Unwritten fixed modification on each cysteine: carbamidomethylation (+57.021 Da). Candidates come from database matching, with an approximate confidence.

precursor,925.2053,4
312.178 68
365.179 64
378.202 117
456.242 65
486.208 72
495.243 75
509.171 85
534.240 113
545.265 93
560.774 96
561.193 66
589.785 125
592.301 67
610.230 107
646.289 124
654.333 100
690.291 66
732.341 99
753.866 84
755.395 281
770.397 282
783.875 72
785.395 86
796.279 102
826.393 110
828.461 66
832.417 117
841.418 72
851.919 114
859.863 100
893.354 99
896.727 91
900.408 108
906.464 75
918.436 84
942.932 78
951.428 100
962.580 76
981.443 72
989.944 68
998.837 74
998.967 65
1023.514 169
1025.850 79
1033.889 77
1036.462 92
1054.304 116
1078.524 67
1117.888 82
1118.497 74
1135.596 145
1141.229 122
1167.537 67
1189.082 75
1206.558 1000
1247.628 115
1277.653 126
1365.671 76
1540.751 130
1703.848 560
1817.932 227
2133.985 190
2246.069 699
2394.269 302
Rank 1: FMAEMKPNSVAVFNSNDIYPISADSTLPFAQHR, probability 90%
Mods: none; Molecular formula: C165H249N43O50S2; Monoisotopic mass: 3696.7705 Da; Mass error: +5.8 ppm; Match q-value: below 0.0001; Protein match: Xaa-Pro aminopeptidase (SAMN05444388_109128, A0A1M5S5B0); Precursor neutral mass: 3696.792 Da; Order not fixed by the main ion series: F1-M5, K6-S9, V10-A11, V12-F13, S15-I18, P20-L27, P28-Q31, H32-R33
Peak identities:
y2: 312.18
y6²⁺: 378.20
b5: 610.23
y6: 755.40
y14²⁺: 770.40
b14²⁺: 783.88
y15²⁺: 851.92
b18-NH3²⁺: 989.94
b9: 1036.46
b10-NH3: 1118.50
b11: 1206.56
y20: 2246.07

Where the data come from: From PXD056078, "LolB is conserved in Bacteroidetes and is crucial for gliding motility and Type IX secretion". The sample analysed here came from Flavobacterium johnsoniae. Membranes pelleted by ultracentrifugation, inner membrane solubilized with N-lauroylsarcosine; FASP trypsin digestion; nanoElute2 60 min gradient, C18 25 cm column; timsTOF Pro PASEF; PEAKS label-free quantification. The proteins were cleaved with trypsin. Spectra from timsTOF Pro.